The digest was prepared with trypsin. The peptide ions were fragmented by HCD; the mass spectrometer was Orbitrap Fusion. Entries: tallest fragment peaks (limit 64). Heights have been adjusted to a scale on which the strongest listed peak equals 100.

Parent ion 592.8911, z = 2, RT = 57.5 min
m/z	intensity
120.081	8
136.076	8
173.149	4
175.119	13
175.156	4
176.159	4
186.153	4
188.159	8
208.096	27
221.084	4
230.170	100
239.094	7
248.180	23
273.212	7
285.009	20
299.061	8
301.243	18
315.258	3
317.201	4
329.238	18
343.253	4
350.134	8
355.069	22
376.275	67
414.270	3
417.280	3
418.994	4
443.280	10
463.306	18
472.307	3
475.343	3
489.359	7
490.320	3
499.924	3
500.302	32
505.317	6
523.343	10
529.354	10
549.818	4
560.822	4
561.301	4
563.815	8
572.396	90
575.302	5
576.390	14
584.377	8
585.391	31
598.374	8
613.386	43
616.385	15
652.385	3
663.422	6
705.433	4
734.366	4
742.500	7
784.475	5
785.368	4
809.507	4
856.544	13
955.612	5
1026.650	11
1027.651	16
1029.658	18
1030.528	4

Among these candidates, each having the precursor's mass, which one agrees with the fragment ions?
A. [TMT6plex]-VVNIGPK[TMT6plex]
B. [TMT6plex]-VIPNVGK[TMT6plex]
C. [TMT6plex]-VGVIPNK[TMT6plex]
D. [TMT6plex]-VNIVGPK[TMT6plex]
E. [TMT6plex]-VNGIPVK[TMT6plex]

E, [TMT6plex]-VNGIPVK[TMT6plex]. Compare the matched b and y ions: 4 for A, 4 for B, 5 for C, 6 for D and 10 for E.

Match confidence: very strong, 99%
Peak identities: y1 = 376.275, y2 = 475.343, y3 = 572.396, y5 = 742.500, y6 = 856.544, b1 = 329.238, b2 = 443.280, b3 = 500.302, b4 = 613.386, b6 = 809.507, a1 = 301.243, a3 = 472.307, a4 = 585.391, precursor-NH3^2 = 584.377, intact tag = 230.170